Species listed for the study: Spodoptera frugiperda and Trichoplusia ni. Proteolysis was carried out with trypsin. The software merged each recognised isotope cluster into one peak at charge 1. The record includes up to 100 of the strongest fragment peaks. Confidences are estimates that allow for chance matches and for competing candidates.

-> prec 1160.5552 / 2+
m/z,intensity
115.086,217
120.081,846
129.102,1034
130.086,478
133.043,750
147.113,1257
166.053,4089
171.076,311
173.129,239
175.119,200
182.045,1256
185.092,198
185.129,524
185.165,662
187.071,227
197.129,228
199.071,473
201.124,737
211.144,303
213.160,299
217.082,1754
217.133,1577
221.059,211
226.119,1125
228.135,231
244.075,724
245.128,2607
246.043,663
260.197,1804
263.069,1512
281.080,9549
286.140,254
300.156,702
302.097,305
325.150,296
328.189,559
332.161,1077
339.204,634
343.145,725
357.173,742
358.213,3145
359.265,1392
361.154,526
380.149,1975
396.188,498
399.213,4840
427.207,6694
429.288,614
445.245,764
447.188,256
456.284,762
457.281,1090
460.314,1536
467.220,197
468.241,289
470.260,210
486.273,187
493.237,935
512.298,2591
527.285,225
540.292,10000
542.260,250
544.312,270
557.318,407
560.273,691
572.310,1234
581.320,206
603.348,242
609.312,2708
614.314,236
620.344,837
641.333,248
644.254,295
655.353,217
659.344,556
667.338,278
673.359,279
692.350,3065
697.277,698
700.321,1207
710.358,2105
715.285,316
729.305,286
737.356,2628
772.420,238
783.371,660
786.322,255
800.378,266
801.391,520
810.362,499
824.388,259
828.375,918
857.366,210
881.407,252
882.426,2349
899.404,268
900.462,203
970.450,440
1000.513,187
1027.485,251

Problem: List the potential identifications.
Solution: LADADEGGVAAGLGALDSPFLVDM(+15.99) - confident, 99%

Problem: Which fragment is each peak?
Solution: 281.080: y2 | 166.053: y1 | 358.213: internal PFL | 737.356: y6 | 380.149: y3 | 217.082: y2-CH4SO | 263.069: y2-H2O | 572.310: internal PFLVD | 457.281: internal PFLV | 332.161: internal SPF | 493.237: y4 | 828.375: b9 | 120.081: imm. F | 445.245: internal SPFL | 300.156: b3 | 328.189: internal LVD | 185.129: b2 | 810.362: b9-H2O | 970.450: b11 | 302.097: internal DAD | 729.305: b8 | 673.359: y6-CH4SO | 899.404: b10 | 800.378: a9 | 824.388: y7 | 447.188: internal DSPF | 881.407: b10-H2O | 228.135: internal GVA

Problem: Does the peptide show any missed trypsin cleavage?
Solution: Missed cleavages: none.

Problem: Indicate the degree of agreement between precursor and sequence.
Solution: Compared with the calculated m/z (1160.5543), the error amounts to +0.8 ppm.

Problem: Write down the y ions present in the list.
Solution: y1, y2, y3, y4, y6 and y7.

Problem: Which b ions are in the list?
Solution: b2, b3, b8, b9, b10 and b11.